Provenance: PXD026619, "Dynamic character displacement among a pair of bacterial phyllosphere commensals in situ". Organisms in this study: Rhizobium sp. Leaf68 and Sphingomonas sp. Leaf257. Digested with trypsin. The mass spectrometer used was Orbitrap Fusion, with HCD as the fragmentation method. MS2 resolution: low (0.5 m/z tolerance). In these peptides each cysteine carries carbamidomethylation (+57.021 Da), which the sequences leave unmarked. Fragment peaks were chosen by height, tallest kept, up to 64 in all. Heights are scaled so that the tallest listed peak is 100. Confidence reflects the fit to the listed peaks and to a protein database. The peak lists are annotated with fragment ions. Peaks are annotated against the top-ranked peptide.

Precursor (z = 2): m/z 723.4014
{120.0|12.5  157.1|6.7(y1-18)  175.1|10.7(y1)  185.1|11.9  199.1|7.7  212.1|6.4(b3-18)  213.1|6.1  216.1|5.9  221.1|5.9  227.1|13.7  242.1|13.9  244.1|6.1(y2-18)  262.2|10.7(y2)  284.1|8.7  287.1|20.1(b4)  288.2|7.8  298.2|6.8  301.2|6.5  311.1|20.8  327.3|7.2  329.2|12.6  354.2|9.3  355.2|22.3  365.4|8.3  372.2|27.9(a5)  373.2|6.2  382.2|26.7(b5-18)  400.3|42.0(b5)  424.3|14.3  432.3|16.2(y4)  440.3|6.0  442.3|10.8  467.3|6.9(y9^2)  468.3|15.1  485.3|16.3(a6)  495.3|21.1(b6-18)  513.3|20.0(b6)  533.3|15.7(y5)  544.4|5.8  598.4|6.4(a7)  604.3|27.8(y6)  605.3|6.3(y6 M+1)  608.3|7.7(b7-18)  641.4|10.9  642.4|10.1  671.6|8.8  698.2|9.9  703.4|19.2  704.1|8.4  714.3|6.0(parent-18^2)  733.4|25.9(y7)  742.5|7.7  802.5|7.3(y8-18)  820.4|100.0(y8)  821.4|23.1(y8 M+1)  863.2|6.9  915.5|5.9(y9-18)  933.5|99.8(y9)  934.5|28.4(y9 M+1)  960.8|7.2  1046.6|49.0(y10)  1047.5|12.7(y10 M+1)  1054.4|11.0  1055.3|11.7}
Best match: ASAGLIISEATGISR, 0.99
Mods: none
Calculated monoisotopic mass: 1444.7886 Da
Precursor error: -0.2 ppm
Explained intensity: 65%
Backbone bonds with an ion: 10 of 14
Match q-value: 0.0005
Precursor neutral mass: 1444.788 Da